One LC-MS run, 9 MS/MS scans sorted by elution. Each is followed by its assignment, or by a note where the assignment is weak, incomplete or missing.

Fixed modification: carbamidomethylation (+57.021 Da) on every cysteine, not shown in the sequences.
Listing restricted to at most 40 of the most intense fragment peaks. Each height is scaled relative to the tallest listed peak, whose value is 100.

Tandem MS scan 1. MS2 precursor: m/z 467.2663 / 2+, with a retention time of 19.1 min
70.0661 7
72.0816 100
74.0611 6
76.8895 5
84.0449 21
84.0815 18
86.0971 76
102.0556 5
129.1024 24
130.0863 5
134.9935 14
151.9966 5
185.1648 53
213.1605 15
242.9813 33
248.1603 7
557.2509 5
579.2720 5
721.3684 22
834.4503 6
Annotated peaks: 248.1603 y2; 721.3684 y6; 834.4503 y7; 213.1605 b2; 129.1024 y1-H2O; 130.0863 y1-NH3; 185.1648 a2; 72.0816 imm V; 74.0611 imm T; 84.0449 imm E-H2O; 84.0815 imm K-NH3; 86.0971 imm L/I; 102.0556 imm E
Shortlist:
1) VLTDKETK - 0.65

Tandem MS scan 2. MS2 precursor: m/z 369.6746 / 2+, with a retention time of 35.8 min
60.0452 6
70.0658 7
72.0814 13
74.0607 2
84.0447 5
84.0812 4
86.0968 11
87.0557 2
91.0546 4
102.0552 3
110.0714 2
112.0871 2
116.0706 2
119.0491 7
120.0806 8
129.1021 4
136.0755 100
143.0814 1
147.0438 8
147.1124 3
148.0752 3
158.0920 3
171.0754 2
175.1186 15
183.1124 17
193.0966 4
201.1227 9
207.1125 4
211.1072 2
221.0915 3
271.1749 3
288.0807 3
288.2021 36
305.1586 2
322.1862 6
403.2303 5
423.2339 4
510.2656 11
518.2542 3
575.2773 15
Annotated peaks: nothing assigned
Shortlist: unidentified

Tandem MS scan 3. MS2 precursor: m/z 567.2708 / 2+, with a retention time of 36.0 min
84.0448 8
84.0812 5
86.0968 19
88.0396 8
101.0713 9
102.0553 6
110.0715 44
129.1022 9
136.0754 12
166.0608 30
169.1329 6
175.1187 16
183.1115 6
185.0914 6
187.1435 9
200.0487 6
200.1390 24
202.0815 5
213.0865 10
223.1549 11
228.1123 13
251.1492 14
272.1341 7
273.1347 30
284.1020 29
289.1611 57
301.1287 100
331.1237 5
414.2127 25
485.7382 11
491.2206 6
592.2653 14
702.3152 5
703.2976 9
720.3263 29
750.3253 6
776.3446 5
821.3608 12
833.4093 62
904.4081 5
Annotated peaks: 175.1187 y1; 289.1611 y2; 491.2206 y4; 592.2653 y5; 720.3263 y6; 833.4093 y7; 485.7382 y8²⁺; 301.1287 b2; 414.2127 b3; 272.1341 y2-NH3; 702.3152 y6-H2O; 703.2976 y6-NH3; 273.1347 a2; 223.1549 HL-CO internal; 251.1492 HL internal; 84.0448 imm Q-NH3; 86.0968 imm L/I; 88.0396 imm D; 101.0713 imm Q; 110.0715 imm H; 136.0754 imm Y
Shortlist:
1) YHLQTSDNR - 0.99
Precursor error: +0.8 ppm; Stretches of unproven order: S6-D7

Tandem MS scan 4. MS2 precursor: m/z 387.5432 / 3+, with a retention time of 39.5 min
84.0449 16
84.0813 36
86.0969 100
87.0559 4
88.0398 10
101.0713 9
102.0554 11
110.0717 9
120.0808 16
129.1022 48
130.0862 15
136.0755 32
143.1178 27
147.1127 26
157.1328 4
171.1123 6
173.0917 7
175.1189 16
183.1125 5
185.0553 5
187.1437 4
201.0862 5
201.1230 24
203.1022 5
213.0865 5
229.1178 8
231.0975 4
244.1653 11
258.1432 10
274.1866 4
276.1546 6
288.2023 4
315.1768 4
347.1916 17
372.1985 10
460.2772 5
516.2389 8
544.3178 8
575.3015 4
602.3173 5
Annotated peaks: 147.1127 y1; 276.1546 y2; 347.1916 y3; 460.2772 y4; 575.3015 y5; 129.1022 y1-H2O; 130.0862 y1-NH3; 258.1432 y2-H2O; 84.0449 imm E-H2O; 84.0813 imm K-NH3; 86.0969 imm L/I; 88.0398 imm D; 102.0554 imm E
Shortlist:
1) LKAEGSDLAEK - 0.95
Precursor error: -0.6 ppm; Stretches of unproven order: L1-S6

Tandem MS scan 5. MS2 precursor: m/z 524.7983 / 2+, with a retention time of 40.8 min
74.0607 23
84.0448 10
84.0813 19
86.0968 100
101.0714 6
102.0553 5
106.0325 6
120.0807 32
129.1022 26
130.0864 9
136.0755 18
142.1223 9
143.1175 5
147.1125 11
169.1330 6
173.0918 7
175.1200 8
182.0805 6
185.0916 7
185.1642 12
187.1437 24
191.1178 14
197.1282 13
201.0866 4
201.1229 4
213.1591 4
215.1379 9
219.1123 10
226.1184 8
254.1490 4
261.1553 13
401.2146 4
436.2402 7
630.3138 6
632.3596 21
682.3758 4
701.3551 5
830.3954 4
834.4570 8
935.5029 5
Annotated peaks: 147.1125 y1; 436.2402 y4; 632.3596 y6; 834.4570 y8; 935.5029 y9; 215.1379 b2; 129.1022 y1-H2O; 130.0864 y1-NH3; 197.1282 b2-H2O; 682.3758 b7-H2O; 187.1437 a2; 74.0607 imm T; 84.0813 imm K-NH3; 86.0968 imm L/I
Shortlist:
1) ITTTPVSTTK - 0.90
Precursor error: +0.8 ppm; Stretches of unproven order: P5-V6, S7-T9

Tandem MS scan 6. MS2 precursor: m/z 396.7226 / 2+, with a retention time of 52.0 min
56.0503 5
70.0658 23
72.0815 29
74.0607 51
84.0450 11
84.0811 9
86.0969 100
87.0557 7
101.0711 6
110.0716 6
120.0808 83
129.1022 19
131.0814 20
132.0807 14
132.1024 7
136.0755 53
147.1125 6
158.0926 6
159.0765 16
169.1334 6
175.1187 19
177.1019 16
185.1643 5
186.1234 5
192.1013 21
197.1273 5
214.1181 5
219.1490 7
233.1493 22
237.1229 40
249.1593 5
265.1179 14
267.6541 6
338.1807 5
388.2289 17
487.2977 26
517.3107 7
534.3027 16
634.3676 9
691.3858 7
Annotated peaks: 175.1187 y1; 388.2289 y3; 487.2977 y4; 634.3676 y5; 691.3858 y6; 159.0765 b2; 158.0926 y1-NH3; 74.0607 a1; 131.0814 a2; 72.0815 imm V; 87.0557 imm N; 120.0808 imm F
Shortlist:
1) TGFVNVR - 0.90
Precursor error: +2.1 ppm; Stretches of unproven order: N5-V6

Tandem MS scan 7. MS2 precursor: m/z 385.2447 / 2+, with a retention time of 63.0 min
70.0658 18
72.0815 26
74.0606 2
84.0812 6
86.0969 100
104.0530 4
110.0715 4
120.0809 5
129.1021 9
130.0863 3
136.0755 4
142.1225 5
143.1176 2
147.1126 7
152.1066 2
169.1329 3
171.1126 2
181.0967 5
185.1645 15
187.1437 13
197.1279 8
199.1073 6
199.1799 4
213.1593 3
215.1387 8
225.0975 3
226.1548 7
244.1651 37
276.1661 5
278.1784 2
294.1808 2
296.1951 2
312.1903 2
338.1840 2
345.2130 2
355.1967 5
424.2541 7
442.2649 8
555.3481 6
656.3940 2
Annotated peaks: 147.1126 y1; 244.1651 y2; 345.2130 y3; 442.2649 y4; 555.3481 y5; 278.1784 y5²⁺; 656.3940 y6; 215.1387 b2; 129.1021 y1-H2O; 130.0863 y1-NH3; 226.1548 y2-H2O; 424.2541 y4-H2O; 197.1279 b2-H2O; 187.1437 a2; 171.1126 PT-CO internal; 181.0967 PT-H2O internal; 199.1073 PT internal; 294.1808 TIP-H2O internal; 312.1903 TIP internal; 70.0658 imm P; 74.0606 imm T; 84.0812 imm K-NH3; 86.0969 imm L/I
Shortlist:
1) LTIPTPK - 0.95
Precursor error: +0.4 ppm; Stretches of unproven order: none

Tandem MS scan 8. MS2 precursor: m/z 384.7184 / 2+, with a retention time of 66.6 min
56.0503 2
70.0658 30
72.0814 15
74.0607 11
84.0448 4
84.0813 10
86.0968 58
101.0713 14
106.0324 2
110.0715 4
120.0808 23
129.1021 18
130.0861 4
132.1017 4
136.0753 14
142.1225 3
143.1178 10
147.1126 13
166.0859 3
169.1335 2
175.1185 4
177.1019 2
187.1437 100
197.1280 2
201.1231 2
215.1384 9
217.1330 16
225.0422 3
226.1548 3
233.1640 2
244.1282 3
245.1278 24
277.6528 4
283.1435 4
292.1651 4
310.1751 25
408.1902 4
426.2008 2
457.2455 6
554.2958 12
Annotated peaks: nothing assigned
Shortlist: unassigned

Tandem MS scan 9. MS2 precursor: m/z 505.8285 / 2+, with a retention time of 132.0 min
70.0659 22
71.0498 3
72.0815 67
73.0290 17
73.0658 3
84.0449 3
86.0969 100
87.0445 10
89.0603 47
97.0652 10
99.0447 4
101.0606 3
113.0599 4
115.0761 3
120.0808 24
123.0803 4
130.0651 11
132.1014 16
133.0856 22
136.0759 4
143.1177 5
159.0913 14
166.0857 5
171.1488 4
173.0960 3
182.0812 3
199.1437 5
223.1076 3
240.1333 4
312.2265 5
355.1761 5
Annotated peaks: nothing assigned
Shortlist: unknown

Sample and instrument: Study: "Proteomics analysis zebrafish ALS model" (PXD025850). The biological source of the sample is Danio rerio. Sample details: material: whole larvae; time: 6 days post fertilization. The protease here was trypsin. The instrument used was Q Exactive.